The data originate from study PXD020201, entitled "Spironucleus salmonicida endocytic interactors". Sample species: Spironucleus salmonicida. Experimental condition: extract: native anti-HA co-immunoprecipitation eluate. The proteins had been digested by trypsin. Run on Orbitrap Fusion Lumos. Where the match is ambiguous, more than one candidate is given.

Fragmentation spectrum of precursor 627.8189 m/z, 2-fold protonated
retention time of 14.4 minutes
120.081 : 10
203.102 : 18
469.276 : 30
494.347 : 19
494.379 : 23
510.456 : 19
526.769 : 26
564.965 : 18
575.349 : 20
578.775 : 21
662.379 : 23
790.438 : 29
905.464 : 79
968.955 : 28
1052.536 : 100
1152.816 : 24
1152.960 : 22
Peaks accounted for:
575.349 y6
662.379 y7 +S
790.438 y8 +Q
905.464 y9 +D
1052.536 y10 +F
526.769 y10^2
203.102 b2 +TT
120.081 immonium F
Top hit: TTFDQSSGGVKK - 0.90
Intensity explained: 60%
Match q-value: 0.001